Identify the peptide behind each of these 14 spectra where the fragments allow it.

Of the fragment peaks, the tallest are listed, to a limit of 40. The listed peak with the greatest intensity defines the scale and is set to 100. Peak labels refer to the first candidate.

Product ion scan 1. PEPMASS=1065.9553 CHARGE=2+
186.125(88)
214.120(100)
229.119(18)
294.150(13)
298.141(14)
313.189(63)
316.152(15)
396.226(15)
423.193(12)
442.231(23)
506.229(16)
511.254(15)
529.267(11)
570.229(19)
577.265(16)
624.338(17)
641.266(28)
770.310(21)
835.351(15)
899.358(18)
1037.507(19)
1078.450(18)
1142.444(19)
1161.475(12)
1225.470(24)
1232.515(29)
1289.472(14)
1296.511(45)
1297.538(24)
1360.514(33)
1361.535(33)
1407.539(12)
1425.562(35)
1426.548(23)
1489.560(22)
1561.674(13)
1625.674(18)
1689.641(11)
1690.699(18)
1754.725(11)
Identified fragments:
| m/z | ion |
|---|---|
| 570.229 | y4 |
| 641.266 | y5 |
| 770.310 | y6 |
| 899.358 | y7 |
| 1142.444 | y9 |
| 1289.472 | y10 |
| 1360.514 | y11 |
| 1489.560 | y12 |
| 214.120 | b2 |
| 313.189 | b3 |
| 442.231 | b4 |
| 529.267 | b5 |
| 1561.674 | b14 |
| 1225.470 | y10-CH4SO |
| 1296.511 | y11-CH4SO |
| 1425.562 | y12-CH4SO |
| 1625.674 | y14-CH4SO |
| 1754.725 | y15-CH4SO |
| 511.254 | b5-H2O |
| 624.338 | b6-H2O |
| 186.125 | a2 |
| 229.119 | int VE |
| 298.141 | int VES-H2O |
| 316.152 | int VES |
Peptide matches:
1. NVVESLEAM[+15.9949]NEEEAMEM[+31.9898]K (prob. 0.55)
2. NVVESLEAM[+15.9949]NEEEAM[+31.9898]EMK (prob. 0.35)

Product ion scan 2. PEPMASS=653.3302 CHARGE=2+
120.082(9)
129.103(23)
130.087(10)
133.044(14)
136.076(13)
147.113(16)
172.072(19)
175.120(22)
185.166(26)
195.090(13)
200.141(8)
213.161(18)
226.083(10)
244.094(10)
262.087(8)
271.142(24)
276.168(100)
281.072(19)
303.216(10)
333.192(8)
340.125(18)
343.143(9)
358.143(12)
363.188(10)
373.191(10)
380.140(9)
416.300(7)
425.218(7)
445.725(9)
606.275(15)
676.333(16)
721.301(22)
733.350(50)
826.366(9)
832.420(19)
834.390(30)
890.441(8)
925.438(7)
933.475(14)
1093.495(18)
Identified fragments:
| m/z | ion |
|---|---|
| 175.120 | y1 |
| 276.168 | y2 |
| 676.333 | y6 |
| 733.350 | y7 |
| 832.420 | y8 |
| 933.475 | y9 |
| 1093.495 | y10 |
| 213.161 | b2 |
| 373.191 | b3 |
| 185.166 | a2 |
| 262.087 | int C[+57.0215]T |
| 133.044 | imm. C(cam) |
Peptide matches:
1. IVC[+57.0215]TVGPSTN[+0.9840]TR (prob. 0.99)
Cleavages seen: 7 of 11

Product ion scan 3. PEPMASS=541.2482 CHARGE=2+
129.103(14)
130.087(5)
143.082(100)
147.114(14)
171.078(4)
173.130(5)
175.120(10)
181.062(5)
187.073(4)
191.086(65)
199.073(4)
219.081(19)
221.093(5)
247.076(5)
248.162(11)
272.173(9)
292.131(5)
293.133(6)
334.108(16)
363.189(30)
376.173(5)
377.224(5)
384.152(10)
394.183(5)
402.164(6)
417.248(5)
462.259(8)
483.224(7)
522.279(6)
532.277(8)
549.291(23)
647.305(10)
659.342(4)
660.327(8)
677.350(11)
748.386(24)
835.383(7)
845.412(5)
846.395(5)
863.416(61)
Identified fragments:
| m/z | ion |
|---|---|
| 147.114 | y1 |
| 363.189 | y3 |
| 462.259 | y4 |
| 549.291 | y5 |
| 677.350 | y6 |
| 748.386 | y7 |
| 863.416 | y8 |
| 219.081 | b2 |
| 334.108 | b3 |
| 129.103 | y1-H2O |
| 130.087 | y1-NH3 |
| 659.342 | y6-H2O |
| 660.327 | y6-NH3 |
| 845.412 | y8-H2O |
| 846.395 | y8-NH3 |
| 191.086 | a2 |
| 187.073 | int DA |
| 247.076 | int MD |
| 402.164 | int DAQS |
Peptide matches:
1. SMDAQSVSEK (prob. 0.99)
Cleavages seen: 7 of 9

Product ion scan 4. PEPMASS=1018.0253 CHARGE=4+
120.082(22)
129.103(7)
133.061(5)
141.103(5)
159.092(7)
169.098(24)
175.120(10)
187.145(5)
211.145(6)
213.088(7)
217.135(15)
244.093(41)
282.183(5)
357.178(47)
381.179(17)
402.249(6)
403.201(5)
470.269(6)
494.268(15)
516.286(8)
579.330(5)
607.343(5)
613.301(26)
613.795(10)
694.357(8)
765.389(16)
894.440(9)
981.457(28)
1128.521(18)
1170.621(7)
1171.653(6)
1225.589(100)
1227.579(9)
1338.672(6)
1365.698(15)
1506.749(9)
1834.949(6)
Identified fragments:
| m/z | ion |
|---|---|
| 175.120 | y1 |
| 402.249 | y3 |
| 765.389 | y6 |
| 894.440 | y7 |
| 981.457 | y8 |
| 1128.521 | y9 |
| 1225.589 | y10 |
| 613.301 | y10 2+ |
| 1338.672 | y11 |
| 1506.749 | y13 |
| 244.093 | b2 |
| 357.178 | b3 |
| 470.269 | b4 |
| 1834.949 | b15 |
| 1365.698 | b24 2+ |
| 141.103 | int PA-CO |
| 169.098 | int PA |
| 211.145 | int LP |
| 213.088 | int PD |
| 282.183 | int PAL |
| 381.179 | int PDPA |
| 403.201 | int PASF |
| 516.286 | int PASFL |
| 120.082 | imm. F |
| 159.092 | imm. W |
Peptide matches:
1. DQILPLLKPVDQC[+57.0215]WQPASFLPDPALPFSEFTDQVR isolated at M+1 (prob. 0.90)
Cleavages seen: 13 of 34

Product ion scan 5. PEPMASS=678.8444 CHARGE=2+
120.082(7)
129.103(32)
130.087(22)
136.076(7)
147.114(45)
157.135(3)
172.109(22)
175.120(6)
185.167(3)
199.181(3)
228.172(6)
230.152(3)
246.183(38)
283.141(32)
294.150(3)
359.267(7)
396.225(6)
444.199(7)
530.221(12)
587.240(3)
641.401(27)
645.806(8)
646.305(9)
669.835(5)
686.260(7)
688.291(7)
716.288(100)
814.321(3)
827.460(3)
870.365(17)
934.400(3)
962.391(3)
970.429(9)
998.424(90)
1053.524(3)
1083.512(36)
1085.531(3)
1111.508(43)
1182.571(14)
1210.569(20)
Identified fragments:
| m/z | ion |
|---|---|
| 147.114 | y1 |
| 246.183 | y2 |
| 359.267 | y3 |
| 641.401 | y6 |
| 827.460 | y8 |
| 530.221 | b4 |
| 587.240 | b5 |
| 716.288 | b6 |
| 870.365 | b8 |
| 998.424 | b9 |
| 1111.508 | b10 |
| 1210.569 | b11 |
| 129.103 | y1-H2O |
| 130.087 | y1-NH3 |
| 228.172 | y2-H2O |
| 688.291 | a6 |
| 970.429 | a9 |
| 1083.512 | a10 |
| 669.835 | p-H2O 2+ |
| 283.141 | int PGQ |
| 396.225 | int PGQI |
Peptide matches:
1. S[+27.9949]REEGEPGQIVK (prob. 0.60)
2. [+27.9949]-SREEGEPGQIVK (prob. 0.25)

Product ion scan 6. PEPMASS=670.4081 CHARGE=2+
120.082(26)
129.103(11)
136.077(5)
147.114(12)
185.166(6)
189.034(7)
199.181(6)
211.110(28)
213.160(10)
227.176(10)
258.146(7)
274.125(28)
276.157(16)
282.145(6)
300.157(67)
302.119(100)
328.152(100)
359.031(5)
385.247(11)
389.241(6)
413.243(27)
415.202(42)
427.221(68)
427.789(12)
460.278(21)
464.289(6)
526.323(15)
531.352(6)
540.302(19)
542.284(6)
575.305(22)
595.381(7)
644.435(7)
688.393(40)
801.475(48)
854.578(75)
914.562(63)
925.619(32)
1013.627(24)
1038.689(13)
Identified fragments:
| m/z | ion |
|---|---|
| 147.114 | y1 |
| 531.352 | y5 |
| 644.435 | y6 |
| 854.578 | y8 |
| 427.789 | y8 2+ |
| 925.619 | y9 |
| 1038.689 | y10 |
| 189.034 | b1 |
| 302.119 | b2 |
| 415.202 | b3 |
| 129.103 | y1-H2O |
| 274.125 | a2 |
| 385.247 | int LLGT |
| 595.381 | int PLLGTL |
Peptide matches:
1. [+27.9949]-C[+57.0215]LLAPLLGTLIK (prob. 0.90)
Cleavages seen: 7 of 11

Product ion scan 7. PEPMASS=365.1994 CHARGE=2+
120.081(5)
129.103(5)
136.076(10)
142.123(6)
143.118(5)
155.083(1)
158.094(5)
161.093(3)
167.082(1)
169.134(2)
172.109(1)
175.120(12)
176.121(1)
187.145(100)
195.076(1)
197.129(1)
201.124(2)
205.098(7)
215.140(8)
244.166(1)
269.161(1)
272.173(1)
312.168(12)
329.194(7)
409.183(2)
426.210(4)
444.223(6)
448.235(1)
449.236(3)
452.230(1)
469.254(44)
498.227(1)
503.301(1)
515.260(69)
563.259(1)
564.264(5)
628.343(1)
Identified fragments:
| m/z | ion |
|---|---|
| 175.120 | y1 |
| 329.194 | y3 |
| 444.223 | y4 |
| 515.260 | y5 |
| 628.343 | y6 |
| 215.140 | b2 |
| 158.094 | y1-NH3 |
| 312.168 | y3-NH3 |
| 426.210 | y4-H2O |
| 197.129 | b2-H2O |
| 187.145 | a2 |
| 155.083 | int PG |
| 176.121 | y1 13C |
Peptide matches:
1. TIAS[+27.9949]PGR (prob. 0.90)
Cleavages seen: 5 of 6

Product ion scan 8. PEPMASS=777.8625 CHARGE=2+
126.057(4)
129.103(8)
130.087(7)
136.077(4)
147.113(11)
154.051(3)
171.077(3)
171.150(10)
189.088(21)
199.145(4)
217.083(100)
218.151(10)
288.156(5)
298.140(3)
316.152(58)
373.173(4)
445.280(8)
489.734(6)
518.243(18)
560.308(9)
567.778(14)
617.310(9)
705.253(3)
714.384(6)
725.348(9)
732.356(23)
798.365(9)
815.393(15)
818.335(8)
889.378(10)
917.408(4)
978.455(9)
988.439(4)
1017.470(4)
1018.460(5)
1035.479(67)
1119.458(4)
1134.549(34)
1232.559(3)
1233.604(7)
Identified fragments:
| m/z | ion |
|---|---|
| 147.113 | y1 |
| 218.151 | y2 |
| 445.280 | y4 |
| 560.308 | y5 |
| 732.356 | y7 |
| 217.083 | b2 |
| 316.152 | b3 |
| 129.103 | y1-H2O |
| 130.087 | y1-NH3 |
| 725.348 | y13-H2O 2+ |
| 298.140 | b3-H2O |
| 189.088 | a2 |
| 288.156 | a3 |
| 171.150 | int VV-CO |
| 199.145 | int VV |
| 136.077 | imm. Y |
Peptide matches:
1. SEVVGYM[+57.0215]GDDNLAK (prob. 0.35)

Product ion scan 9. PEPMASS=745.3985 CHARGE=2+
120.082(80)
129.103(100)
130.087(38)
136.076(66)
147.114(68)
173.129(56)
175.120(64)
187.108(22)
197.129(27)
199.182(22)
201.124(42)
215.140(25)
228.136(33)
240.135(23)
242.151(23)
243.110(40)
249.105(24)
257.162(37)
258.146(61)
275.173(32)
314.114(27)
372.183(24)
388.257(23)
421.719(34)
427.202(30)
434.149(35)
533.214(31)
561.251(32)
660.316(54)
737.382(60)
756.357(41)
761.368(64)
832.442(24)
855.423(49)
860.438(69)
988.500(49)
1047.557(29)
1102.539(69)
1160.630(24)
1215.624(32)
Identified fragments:
| m/z | ion |
|---|---|
| 147.114 | y1 |
| 275.173 | y2 |
| 388.257 | y3 |
| 761.368 | b7 |
| 860.438 | b8 |
| 988.500 | b9 |
| 1102.539 | b10 |
| 1215.624 | b11 |
| 129.103 | y1-H2O |
| 130.087 | y1-NH3 |
| 257.162 | y2-H2O |
| 258.146 | y2-NH3 |
| 561.251 | b5-H2O |
| 660.316 | b6-H2O |
| 832.442 | a8 |
| 120.082 | imm. F |
Peptide matches:
1. M[+15.9949]FQGVVT[-18.0106]VQNLQK (prob. 0.55)

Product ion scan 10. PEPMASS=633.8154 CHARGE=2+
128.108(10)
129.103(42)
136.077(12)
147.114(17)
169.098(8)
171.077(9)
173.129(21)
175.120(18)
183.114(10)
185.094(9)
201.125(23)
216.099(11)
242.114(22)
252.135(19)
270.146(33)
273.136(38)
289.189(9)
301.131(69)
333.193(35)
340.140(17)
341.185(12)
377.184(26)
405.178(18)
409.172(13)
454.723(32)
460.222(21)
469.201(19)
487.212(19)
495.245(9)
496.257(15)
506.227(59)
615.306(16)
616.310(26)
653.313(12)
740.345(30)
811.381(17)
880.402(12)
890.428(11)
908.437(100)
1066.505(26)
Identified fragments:
| m/z | ion |
|---|---|
| 147.114 | y1 |
| 495.245 | y5 |
| 653.313 | y7 |
| 740.345 | y8 |
| 811.381 | y9 |
| 908.437 | y10 |
| 454.723 | y10 2+ |
| 1066.505 | y12 |
| 201.125 | b2 |
| 129.103 | y1-H2O |
| 890.428 | y10-H2O |
| 183.114 | b2-H2O |
| 270.146 | b3-H2O |
| 341.185 | b4-H2O |
| 173.129 | a2 |
| 216.099 | int ASG |
Peptide matches:
1. VTSAPASGTSSSSK (prob. 0.99)
Cleavages seen: 7 of 13

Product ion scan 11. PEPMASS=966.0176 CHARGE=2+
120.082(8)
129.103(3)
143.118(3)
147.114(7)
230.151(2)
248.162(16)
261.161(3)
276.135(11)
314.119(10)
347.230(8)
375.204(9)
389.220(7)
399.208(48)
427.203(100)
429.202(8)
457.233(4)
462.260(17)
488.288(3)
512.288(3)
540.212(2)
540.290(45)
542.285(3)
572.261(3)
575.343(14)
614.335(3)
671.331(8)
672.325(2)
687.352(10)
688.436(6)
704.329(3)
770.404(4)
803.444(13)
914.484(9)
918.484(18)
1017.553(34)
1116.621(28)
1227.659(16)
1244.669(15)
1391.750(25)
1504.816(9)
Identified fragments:
| m/z | ion |
|---|---|
| 147.114 | y1 |
| 248.162 | y2 |
| 347.230 | y3 |
| 462.260 | y4 |
| 575.343 | y5 |
| 688.436 | y6 |
| 803.444 | y7 |
| 918.484 | y8 |
| 1017.553 | y9 |
| 1116.621 | y10 |
| 1244.669 | y11 |
| 1391.750 | y12 |
| 1504.816 | y13 |
| 314.119 | b3 |
| 427.203 | b4 |
| 540.290 | b5 |
| 687.352 | b6 |
| 914.484 | b8 |
| 129.103 | y1-H2O |
| 230.151 | y2-H2O |
| 1227.659 | y11-NH3 |
| 614.335 | y11-NH3 2+ |
| 399.208 | a4 |
| 261.161 | int LF |
| 276.135 | int FQ |
| 375.204 | int FQV |
| 389.220 | int LFQ |
| 429.202 | int VVDD |
| 457.233 | int DDIL |
| 488.288 | int LFQV |
| 120.082 | imm. F |
Peptide matches:
1. C[+39.9949]IGLLFQVVDDILDVTK (prob. 0.70)

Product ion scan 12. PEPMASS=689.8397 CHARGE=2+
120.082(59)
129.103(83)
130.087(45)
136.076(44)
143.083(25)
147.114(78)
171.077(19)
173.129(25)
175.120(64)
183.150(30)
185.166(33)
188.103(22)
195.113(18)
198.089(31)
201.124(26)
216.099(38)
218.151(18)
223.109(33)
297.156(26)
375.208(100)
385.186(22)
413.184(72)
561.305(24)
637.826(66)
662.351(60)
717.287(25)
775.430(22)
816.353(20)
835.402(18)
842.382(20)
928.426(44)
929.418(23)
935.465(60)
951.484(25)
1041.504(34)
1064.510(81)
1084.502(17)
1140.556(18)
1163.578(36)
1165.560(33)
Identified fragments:
| m/z | ion |
|---|---|
| 175.120 | y1 |
| 561.305 | y5 |
| 662.351 | y6 |
| 775.430 | y7 |
| 935.465 | y8 |
| 1064.510 | y9 |
| 1163.578 | y10 |
| 216.099 | b2 |
| 198.089 | b2-H2O |
| 297.156 | b3-H2O |
| 188.103 | a2 |
Peptide matches:
1. NTVEC[+57.0215]ITGTIS[+27.9949]R (prob. 0.65)
2. NTVEC[+57.0215]ITGT[+27.9949]ISR (prob. 0.20)
From protein: Ketol-acid reductoisomerase, chloroplastic (At3g58610, Q05758)
Protein's organism: Arabidopsis thaliana

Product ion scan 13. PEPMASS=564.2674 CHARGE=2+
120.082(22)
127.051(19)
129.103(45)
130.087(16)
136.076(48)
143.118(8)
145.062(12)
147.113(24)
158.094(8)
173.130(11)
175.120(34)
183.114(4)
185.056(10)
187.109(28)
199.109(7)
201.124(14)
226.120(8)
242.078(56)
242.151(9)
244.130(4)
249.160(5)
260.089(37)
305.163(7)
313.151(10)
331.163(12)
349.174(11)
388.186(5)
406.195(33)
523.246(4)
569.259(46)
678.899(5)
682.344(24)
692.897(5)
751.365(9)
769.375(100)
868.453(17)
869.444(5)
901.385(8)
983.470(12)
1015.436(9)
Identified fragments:
| m/z | ion |
|---|---|
| 147.113 | y1 |
| 349.174 | y3 |
| 406.195 | y4 |
| 569.259 | y5 |
| 682.344 | y6 |
| 769.375 | y7 |
| 868.453 | y8 |
| 983.470 | y9 |
| 145.062 | b2 |
| 260.089 | b3 |
| 129.103 | y1-H2O |
| 130.087 | y1-NH3 |
| 244.130 | y2-H2O |
| 331.163 | y3-H2O |
| 388.186 | y4-H2O |
| 751.365 | y7-H2O |
| 127.051 | b2-H2O |
| 242.078 | b3-H2O |
| 173.130 | int SL-CO |
| 183.114 | int SL-H2O |
| 187.109 | int VS |
| 201.124 | int SL |
| 136.076 | imm. Y |
Peptide matches:
1. GSDVSLYGSS[+27.9949]K (prob. 0.75)
2. GSDVSLYGS[+27.9949]SK (prob. 0.15)
From protein: GDP-mannose 3,5-epimerase (At5g28840, Q93VR3)
Protein's organism: Arabidopsis thaliana

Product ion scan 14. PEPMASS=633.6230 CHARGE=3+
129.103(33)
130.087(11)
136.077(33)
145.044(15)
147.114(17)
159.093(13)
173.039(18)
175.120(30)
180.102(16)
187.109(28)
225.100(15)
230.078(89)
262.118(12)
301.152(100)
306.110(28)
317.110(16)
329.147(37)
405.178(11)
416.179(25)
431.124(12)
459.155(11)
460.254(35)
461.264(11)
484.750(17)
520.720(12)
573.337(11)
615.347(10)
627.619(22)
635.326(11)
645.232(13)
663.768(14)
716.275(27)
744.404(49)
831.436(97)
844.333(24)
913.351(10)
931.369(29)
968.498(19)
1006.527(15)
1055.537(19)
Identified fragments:
| m/z | ion |
|---|---|
| 175.120 | y1 |
| 460.254 | y4 |
| 573.337 | y5 |
| 744.404 | y7 |
| 831.436 | y8 |
| 968.498 | y9 |
| 484.750 | y9 2+ |
| 1055.537 | y10 |
| 459.155 | b4 |
| 645.232 | b5 |
| 716.275 | b6 |
| 844.333 | b7 |
| 931.369 | b8 |
| 663.768 | b12 2+ |
| 913.351 | b8-H2O |
| 627.619 | p-H2O 3+ |
| 225.100 | int SH |
| 159.093 | imm. W |
Peptide matches:
1. M[+15.9949]AE[-18.0106]EWAQSHSGNLPSTR (prob. 0.45)
2. M[+15.9949]AEE[-18.0106]WAQSHSGNLPSTR (prob. 0.45)

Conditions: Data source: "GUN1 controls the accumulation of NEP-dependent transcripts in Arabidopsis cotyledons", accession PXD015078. The material is from Arabidopsis thaliana. For digestion, trypsin was used. Mass spectrometer used: Q Exactive.